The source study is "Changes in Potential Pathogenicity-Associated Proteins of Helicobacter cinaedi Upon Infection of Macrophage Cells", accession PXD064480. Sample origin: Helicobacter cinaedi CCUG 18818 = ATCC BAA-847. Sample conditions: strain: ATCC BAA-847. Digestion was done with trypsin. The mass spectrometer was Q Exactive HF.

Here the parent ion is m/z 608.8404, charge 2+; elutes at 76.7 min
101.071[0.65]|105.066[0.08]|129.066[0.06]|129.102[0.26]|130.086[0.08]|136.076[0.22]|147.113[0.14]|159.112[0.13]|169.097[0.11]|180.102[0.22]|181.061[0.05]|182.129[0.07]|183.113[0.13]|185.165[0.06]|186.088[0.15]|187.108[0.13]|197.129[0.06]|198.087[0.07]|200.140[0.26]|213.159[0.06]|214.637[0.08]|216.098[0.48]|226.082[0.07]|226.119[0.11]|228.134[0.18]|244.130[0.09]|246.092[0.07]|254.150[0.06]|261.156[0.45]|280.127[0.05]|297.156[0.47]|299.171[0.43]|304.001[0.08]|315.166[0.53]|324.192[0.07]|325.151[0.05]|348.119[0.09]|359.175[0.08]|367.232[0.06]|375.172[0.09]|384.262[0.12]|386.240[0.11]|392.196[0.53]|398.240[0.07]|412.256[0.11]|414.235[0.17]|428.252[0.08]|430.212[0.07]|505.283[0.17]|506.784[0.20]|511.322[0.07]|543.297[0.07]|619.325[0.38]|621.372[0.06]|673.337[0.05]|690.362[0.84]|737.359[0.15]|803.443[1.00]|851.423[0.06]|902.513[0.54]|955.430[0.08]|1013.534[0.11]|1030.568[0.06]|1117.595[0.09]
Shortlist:
1. VSQVIANIMNK - 0.99
Formula: C52H93N15O16S | Monoisotopic mass: 1215.6645 Da | Intensity explained: 78% | Cleavages seen: 10 of 10 | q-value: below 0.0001
Peak identities:
101.071[0.65] = imm Q|105.066[0.08] = n/a|129.066[0.06] = n/a|129.102[0.26] = y1-H2O|130.086[0.08] = y1-NH3|136.076[0.22] = n/a|147.113[0.14] = y1|159.112[0.13] = a2|169.097[0.11] = b2-H2O|180.102[0.22] = n/a|181.061[0.05] = n/a|182.129[0.07] = n/a|183.113[0.13] = n/a|185.165[0.06] = internal VI-CO|186.088[0.15] = internal AN|187.108[0.13] = b2|197.129[0.06] = n/a|198.087[0.07] = internal SQ-H2O|200.140[0.26] = internal QV-CO|213.159[0.06] = internal VI|214.637[0.08] = n/a|216.098[0.48] = internal SQ|226.082[0.07] = n/a|226.119[0.11] = n/a|228.134[0.18] = internal QV|244.130[0.09] = y2-NH3|246.092[0.07] = internal MN|254.150[0.06] = n/a|261.156[0.45] = y2|280.127[0.05] = n/a|297.156[0.47] = b3-H2O|299.171[0.43] = internal IAN|304.001[0.08] = n/a|315.166[0.53] = b3|324.192[0.07] = n/a|325.151[0.05] = n/a|348.119[0.09] = n/a|359.175[0.08] = internal NIM|367.232[0.06] = n/a|375.172[0.09] = y3-NH3|384.262[0.12] = n/a|386.240[0.11] = a4|392.196[0.53] = y3|398.240[0.07] = internal VIAN|412.256[0.11] = internal QVIA|414.235[0.17] = b4|428.252[0.08] = internal SQVI|430.212[0.07] = internal ANIM|505.283[0.17] = y4|506.784[0.20] = n/a|511.322[0.07] = n/a|543.297[0.07] = n/a|619.325[0.38] = y5|621.372[0.06] = n/a|673.337[0.05] = y6-NH3|690.362[0.84] = y6|737.359[0.15] = n/a|803.443[1.00] = y7|851.423[0.06] = n/a|902.513[0.54] = y8|955.430[0.08] = n/a|1013.534[0.11] = n/a|1030.568[0.06] = y9|1117.595[0.09] = y10